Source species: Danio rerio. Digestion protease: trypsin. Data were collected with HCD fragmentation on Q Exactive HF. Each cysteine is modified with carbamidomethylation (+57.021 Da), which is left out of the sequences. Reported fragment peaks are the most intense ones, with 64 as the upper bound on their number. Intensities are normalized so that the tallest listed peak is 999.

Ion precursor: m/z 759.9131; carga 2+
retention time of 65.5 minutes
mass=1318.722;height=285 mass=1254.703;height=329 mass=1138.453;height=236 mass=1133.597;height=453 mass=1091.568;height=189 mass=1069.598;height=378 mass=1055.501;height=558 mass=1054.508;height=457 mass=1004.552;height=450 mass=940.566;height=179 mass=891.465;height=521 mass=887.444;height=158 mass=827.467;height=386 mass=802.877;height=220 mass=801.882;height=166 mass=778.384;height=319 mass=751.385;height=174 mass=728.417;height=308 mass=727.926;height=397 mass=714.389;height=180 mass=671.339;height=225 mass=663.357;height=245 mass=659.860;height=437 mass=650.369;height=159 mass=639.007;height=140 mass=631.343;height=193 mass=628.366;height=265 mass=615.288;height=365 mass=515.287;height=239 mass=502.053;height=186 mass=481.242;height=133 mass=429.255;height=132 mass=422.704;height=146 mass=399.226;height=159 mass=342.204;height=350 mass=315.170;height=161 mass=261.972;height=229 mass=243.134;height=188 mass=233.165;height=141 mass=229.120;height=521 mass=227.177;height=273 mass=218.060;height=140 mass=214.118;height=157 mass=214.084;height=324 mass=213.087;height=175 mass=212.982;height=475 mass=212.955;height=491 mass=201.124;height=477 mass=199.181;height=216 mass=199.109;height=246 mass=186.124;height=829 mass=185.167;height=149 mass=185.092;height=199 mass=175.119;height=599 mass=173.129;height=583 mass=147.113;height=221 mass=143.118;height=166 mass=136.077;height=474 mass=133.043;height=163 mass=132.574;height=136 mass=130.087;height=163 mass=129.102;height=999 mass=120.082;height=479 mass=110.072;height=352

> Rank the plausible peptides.
TVGKEIIDM[Oxidation]VLER
Reliability: 99%
Next best: none close

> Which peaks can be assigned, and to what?
mz,ion
175.119,y1
173.129,a2
891.465,y7
201.124,b2
1133.597,y9
1004.552,y8
659.860,y11^2
827.467,y7-CH4SO
1069.598,y9-CH4SO
342.204,int IID
778.384,y6
1318.722,y11
628.366,b6
663.357,y5
515.287,b5
631.343,y10^2
315.170,int GKE

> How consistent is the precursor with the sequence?
The error is -0.4 ppm relative to the theoretical m/z of 759.9134.

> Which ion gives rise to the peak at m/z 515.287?
At m/z 515.287: b5, corresponding to the first 5 residues (TVGKE), charge 1+.

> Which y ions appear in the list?
y1, y5, y6, y7, y8, y9, y10 and y11.

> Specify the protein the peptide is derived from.
Tubulin alpha chain (tuba5, Q6NWI0), residues 109 to 121.